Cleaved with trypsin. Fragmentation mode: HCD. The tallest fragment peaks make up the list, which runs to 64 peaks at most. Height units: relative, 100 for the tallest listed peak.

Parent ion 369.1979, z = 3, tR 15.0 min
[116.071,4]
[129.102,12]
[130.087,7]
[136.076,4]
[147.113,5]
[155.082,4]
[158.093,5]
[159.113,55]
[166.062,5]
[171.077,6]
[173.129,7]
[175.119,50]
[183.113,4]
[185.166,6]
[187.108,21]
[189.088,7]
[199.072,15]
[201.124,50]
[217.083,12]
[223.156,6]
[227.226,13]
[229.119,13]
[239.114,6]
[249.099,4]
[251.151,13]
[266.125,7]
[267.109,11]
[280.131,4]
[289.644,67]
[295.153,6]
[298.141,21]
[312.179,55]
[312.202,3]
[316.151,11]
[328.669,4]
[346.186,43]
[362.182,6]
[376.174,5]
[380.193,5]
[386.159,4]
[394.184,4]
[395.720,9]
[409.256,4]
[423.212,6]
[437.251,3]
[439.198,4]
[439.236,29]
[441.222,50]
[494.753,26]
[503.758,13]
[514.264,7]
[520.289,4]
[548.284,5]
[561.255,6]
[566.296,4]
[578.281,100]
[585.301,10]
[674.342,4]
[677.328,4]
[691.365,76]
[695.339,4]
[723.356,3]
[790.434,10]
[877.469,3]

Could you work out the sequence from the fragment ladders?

A neutral mass of 1104.572 Da follows from the precursor at m/z 369.1979 with charge 3+.

y ladder, read from the C-terminal end, beginning with water plus a proton (19.018):
y1 175.119: +156.101 = R
y2 312.179: +137.060 = H
y3 441.222: +129.043 = E
y4 578.281: +137.059 = H
y5 691.365: +113.084 = L/I
y6 790.434: +99.069 = V
y7 877.469: +87.035 = S
From the last y ion to the intact peptide (MH+): 228.11 = a gap, perhaps D + L/I, or E + V, or M + P

In the b series, reading runs from the N-terminus and begins at a proton (1.007):
b2 229.119: +228.112 = a gap, perhaps D + L/I, or E + V, or M + P
b3 316.151: +87.032 = S

Combined: (228.112 Da)SVLHEHR. These steps give only the mass of each gap. Read L as L or I.

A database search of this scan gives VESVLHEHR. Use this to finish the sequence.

VE accounts for the 228.112 gap (calc. 228.111).
Total: 1104.568 Da calculated, 1104.572 Da from the precursor.

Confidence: 99%
What each peak is: 158.093 (y1-17), 159.113 (int(SV-28)), 175.119 (y1), 187.108 (int(SV)), 189.088 (int(ES-28)), 199.072 (int(ES-18)), 201.124 (a2), 217.083 (int(ES)), 223.156 (int(LH-28)), 229.119 (b2), 239.114 (int(HE-28)), 249.099 (int(HE-18)), 251.151 (int(LH)), 267.109 (int(HE)), 289.644 (y4(2+)), 295.153 (y2-17), 298.141 (b3-18), 312.179 (y2), 316.151 (b3), 346.186 (y5(2+)), 362.182 (int(LHE-18)), 380.193 (int(LHE)), 395.720 (y6(2+)), 423.212 (y3-18), 437.251 (int(SVLH)), 439.236 (y7(2+)), 441.222 (y3), 494.753 (y8-18(2+)), 503.758 (y8(2+)), 561.255 (y4-17), 578.281 (y4), 674.342 (y5-17), 691.365 (y5), 790.434 (y6), 877.469 (y7)